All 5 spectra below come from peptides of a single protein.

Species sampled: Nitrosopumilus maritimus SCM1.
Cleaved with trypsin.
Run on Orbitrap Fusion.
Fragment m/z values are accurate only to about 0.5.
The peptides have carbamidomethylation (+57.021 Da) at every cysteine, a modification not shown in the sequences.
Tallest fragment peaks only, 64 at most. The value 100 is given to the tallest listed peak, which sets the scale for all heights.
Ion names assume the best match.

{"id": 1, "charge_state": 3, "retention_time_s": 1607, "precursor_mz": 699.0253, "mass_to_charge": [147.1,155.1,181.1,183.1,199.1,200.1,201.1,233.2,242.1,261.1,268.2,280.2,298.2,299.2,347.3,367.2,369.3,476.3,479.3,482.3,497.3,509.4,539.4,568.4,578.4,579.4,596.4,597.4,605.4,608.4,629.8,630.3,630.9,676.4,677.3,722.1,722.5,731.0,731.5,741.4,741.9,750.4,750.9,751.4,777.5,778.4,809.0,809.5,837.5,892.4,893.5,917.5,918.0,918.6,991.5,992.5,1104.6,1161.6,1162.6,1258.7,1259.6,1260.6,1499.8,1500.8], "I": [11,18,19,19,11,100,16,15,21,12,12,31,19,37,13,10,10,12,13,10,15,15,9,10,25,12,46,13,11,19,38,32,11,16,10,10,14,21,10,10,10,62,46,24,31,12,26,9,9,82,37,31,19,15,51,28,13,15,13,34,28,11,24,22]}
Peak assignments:
147.1 → y1
347.3 → y3
476.3 → y4
605.4 → y5
676.4 → y6
777.5 → y7
892.4 → y8
991.5 → y9
1161.6 → y11
1258.7 → y12
629.8 → y12++
1499.8 → y15
200.1 → b2
299.2 → b3
497.3 → b5
596.4 → b6
837.5 → b9
741.4 → y15-H2O++
183.1 → b2-NH3
479.3 → b5-H2O
578.4 → b6-H2O
568.4 → a6
722.5 → a8
809.5 → a9
750.4 → b8 or y15++
1104.6 → y10 or b12
597.4 → b6 isotope
778.4 → y7 isotope
893.5 → y8 isotope
992.5 → y9 isotope
1162.6 → y11 isotope
1259.6 → y12 isotope
1500.8 → y15 isotope
Sequence: AQVPTVPGSPGLVDTAEEAEK
Confidence: 0.99
Not ruled out: -

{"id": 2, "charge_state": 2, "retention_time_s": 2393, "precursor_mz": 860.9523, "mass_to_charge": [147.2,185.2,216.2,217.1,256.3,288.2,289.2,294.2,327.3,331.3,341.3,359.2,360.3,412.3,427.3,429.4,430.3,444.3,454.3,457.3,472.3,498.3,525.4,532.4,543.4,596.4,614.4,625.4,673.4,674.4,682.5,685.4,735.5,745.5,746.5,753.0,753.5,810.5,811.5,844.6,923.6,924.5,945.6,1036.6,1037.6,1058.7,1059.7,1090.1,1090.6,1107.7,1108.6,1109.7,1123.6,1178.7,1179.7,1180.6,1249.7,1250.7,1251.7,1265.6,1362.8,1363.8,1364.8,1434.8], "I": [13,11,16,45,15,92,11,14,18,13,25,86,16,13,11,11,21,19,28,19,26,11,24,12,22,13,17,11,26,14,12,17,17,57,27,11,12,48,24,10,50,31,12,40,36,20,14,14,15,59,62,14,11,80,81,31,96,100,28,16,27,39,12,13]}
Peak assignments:
147.2 → y1
294.2 → y2
457.3 → y3
673.4 → y5
810.5 → y6
923.6 → y7
1036.6 → y8
1107.7 → y9
1178.7 → y10
1249.7 → y11
625.4 → y11++
1362.8 → y12
753.0 → y14++
217.1 → b2
288.2 → b3
359.2 → b4
472.3 → b5
543.4 → b6
614.4 → b7
685.4 → b8
1090.6 → y9-NH3
341.3 → b4-H2O
454.3 → b5-H2O
525.4 → b6-H2O
596.4 → b7-H2O
331.3 → a4
444.3 → a5
360.3 → b4 isotope
674.4 → y5 isotope
811.5 → y6 isotope
924.5 → y7 isotope
Sequence: SEAALAAAIIHSEYFK
Confidence: 0.99
Not ruled out: -

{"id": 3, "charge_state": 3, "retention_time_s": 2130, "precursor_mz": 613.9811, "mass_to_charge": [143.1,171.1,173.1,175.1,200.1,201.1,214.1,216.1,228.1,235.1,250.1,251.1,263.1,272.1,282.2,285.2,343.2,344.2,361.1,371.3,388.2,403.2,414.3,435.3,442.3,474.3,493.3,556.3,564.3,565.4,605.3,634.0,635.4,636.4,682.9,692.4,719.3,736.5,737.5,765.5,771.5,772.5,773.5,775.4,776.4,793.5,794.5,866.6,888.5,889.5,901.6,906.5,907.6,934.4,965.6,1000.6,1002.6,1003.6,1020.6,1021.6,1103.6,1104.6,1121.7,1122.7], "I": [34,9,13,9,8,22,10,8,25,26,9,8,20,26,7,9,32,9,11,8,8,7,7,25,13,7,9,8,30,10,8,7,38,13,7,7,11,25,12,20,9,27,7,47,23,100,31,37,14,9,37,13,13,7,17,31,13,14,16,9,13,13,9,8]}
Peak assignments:
175.1 → y1
435.3 → y3
564.3 → y4
635.4 → y5
736.5 → y6
793.5 → y7
906.5 → y8
1020.6 → y9
1121.7 → y10
143.1 → b2
272.1 → b3
343.2 → b4
442.3 → b5
556.3 → b6
719.3 → b7
934.4 → b9
775.4 → y7-H2O
888.5 → y8-H2O
1002.6 → y9-H2O
1003.6 → y9-NH3
1103.6 → y10-H2O
634.0 → y11-H2O++
414.3 → a5
565.4 → y4 isotope
636.4 → y5 isotope
737.5 → y6 isotope
794.5 → y7 isotope
889.5 → y8-H2O isotope
1021.6 → y9 isotope
1122.7 → y10 isotope
Sequence: AAEAVNYTNLGTAEFLR
Confidence: 0.99
Not ruled out: -

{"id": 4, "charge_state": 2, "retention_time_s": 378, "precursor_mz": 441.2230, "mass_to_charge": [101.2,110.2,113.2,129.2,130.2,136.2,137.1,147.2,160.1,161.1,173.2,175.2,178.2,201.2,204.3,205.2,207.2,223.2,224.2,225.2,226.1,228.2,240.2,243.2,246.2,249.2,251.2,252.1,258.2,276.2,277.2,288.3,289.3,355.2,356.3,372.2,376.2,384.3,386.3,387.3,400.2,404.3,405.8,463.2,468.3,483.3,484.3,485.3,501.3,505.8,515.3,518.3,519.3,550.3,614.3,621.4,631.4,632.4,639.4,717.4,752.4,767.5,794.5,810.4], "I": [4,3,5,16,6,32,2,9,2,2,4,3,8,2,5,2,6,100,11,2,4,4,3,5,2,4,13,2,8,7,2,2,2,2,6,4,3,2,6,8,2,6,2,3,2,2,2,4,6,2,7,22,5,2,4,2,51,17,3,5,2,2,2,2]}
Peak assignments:
147.2 → y1
276.2 → y2
404.3 → y3
518.3 → y4
631.4 → y5
794.5 → y6
251.2 → b2
129.2 → y1-H2O
258.2 → y2-H2O
386.3 → y3-H2O
387.3 → y3-NH3
501.3 → y4-NH3
717.4 → b6-H2O
223.2 → a2
136.2 → imm(Y)
519.3 → y4 isotope
632.4 → y5 isotope
Sequence: SYLNQEK
Confidence: 0.99
Not ruled out: -

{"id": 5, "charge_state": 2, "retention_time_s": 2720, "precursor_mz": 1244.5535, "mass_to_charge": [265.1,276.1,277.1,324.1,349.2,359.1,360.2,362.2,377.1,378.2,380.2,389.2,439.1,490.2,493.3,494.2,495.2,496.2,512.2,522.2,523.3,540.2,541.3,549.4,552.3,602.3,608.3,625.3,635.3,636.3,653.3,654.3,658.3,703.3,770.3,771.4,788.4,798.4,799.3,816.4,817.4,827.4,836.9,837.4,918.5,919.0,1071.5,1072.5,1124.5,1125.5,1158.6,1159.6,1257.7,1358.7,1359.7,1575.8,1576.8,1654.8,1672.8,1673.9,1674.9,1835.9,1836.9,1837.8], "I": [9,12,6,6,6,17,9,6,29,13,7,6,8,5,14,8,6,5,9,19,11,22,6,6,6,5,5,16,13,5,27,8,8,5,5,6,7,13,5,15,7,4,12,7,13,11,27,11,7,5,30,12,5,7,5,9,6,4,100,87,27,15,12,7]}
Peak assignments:
549.4 → y5
827.4 → y7
1071.5 → y9
1158.6 → y10
1257.7 → y11
1358.7 → y12
1575.8 → y14
1672.8 → y15
836.9 → y15++
1835.9 → y16
918.5 → y16++
276.1 → b2
377.1 → b3
540.2 → b4
653.3 → b5
816.4 → b6
1654.8 → y15-H2O
359.1 → b3-H2O
522.2 → b4-H2O
635.3 → b5-H2O
798.4 → b6-H2O
512.2 → a4
625.3 → a5
541.3 → b4 isotope
654.3 → b5 isotope
817.4 → b6 isotope
1072.5 → y9 isotope
1159.6 → y10 isotope
1359.7 → y12 isotope
1576.8 → y14 isotope
1673.9 → y15 isotope
1836.9 → y16 isotope
Sequence: CDTYLYPGCTVSPFYDSLMAK
Confidence: 0.99
Not ruled out: -

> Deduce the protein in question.
Carbamoyl-phosphate synthase L chain ATP-binding (Nmar_0273, A9A341).

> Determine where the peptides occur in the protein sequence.
SYLNQEK (59-65), AQVPTVPGSPGLVDTAEEAEK (126-146), AAEAVNYTNLGTAEFLR (262-278), CDTYLYPGCTVSPFYDSLMAK (368-388), SEAALAAAIIHSEYFK (462-477).

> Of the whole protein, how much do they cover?
That is 82 of 495 residues, so 17%.